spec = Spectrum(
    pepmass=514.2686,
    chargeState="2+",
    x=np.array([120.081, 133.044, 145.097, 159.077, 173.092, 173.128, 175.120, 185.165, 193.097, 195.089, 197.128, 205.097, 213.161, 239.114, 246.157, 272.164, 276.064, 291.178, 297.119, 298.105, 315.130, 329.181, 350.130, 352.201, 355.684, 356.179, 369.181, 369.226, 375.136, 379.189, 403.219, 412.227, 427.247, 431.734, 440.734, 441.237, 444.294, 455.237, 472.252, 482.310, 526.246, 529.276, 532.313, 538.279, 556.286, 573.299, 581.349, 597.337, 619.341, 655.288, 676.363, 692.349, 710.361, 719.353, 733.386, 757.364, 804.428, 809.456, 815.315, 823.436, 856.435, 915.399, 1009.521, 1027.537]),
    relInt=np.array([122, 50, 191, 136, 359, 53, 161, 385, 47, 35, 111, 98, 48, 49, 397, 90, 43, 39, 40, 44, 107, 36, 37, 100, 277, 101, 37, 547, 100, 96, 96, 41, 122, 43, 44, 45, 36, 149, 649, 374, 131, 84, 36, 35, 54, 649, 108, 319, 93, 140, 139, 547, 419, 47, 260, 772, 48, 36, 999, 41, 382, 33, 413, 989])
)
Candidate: FGLHTPEAR (very high)
Molecular formula: C46H70N14O13
Observed mass: 1026.523 Da
Matched peaks:
mz,ion
175.120,y1 +R
246.157,y2 +A
472.252,y4 +PE
573.299,y5 +T
710.361,y6 +H
355.684,y6 2+
823.436,y7 +L
412.227,y7 2+
440.734,y8 2+ +G
205.097,b2 +FG
455.237,b4 +LH
556.286,b5 +T
692.349,y6-H2O
403.219,y7-H2O 2+
431.734,y8-H2O 2+
538.279,b5-H2O
427.247,a4
1027.537,precursor
352.201,int. LHT
120.081,Imm-F
441.237,y8 2+ M+1

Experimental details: Species in the dataset: Spodoptera frugiperda and Trichoplusia ni. Conditions of this sample: strain: High Five; material: cells; extract: tryptic peptides, high pH reversed-phase prefractionated; method: MaxQuant Andromeda peak list, HCD FTMS. The proteins had been digested by trypsin. Processing: isotope clusters collapsed and converted to charge 1; other peaks left as measured.